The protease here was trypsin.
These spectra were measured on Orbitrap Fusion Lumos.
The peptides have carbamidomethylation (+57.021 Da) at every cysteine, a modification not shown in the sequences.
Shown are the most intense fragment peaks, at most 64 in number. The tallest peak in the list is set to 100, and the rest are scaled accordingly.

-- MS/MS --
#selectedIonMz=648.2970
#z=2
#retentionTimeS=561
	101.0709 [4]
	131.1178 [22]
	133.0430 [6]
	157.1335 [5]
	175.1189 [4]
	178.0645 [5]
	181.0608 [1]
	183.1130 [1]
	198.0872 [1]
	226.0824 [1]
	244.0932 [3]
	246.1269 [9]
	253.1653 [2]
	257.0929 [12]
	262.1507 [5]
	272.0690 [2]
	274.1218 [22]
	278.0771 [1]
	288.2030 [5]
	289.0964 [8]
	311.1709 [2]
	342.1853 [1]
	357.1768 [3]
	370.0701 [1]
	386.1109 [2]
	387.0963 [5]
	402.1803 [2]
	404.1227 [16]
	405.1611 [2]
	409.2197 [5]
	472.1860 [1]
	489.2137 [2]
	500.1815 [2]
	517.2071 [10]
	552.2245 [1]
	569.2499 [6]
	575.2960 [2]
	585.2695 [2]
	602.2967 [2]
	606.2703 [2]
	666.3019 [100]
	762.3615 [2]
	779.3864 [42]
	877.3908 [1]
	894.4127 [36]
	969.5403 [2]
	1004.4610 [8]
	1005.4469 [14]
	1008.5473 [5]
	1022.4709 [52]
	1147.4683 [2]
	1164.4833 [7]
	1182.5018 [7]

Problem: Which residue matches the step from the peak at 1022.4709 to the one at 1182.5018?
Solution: The gap amounts to 160.0309; the matching residue is cysteine (C) with carbamidomethylation at residue mass 160.0306.

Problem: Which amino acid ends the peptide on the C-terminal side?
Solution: It is arginine (R).

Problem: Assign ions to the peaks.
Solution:
175.1189 → y1 +R
262.1507 → y2 +S
409.2197 → y3 +F
569.2499 → y4 +C
666.3019 → y5 +P
779.3864 → y6 +L
894.4127 → y7 +D
1022.4709 → y8 +Q
1182.5018 → y9 +C
274.1218 → b2 +LC
402.1803 → b3 +Q
517.2071 → b4 +D
552.2245 → y4-NH3
762.3615 → y6-NH3
877.3908 → y7-NH3
1004.4610 → y8-H2O
1005.4469 → y8-NH3
1164.4833 → y9-H2O
500.1815 → b4-NH3
246.1269 → a2
489.2137 → a4
244.0932 → int(QD)
289.0964 → int(CQ)
357.1768 → int(QDL)
404.1227 → int(CQD)
405.1611 → int(PCF)
101.0709 → imm(Q)
133.0430 → imm(C(cam))

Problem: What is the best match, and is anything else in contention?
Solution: LCQDLPCFSR
How sure: 99%

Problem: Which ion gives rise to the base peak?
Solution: The peak at m/z 666.3019 comes from y5, that is, the last 5 residues (PCFSR), charge 1+.

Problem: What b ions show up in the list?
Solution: b2, b3 and b4.

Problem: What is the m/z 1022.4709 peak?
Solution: The peak at m/z 1022.4709 is y8: the last 8 residues (QDLPCFSR), charge 1+.

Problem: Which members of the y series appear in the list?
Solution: y1, y2, y3, y4, y5, y6, y7, y8 and y9.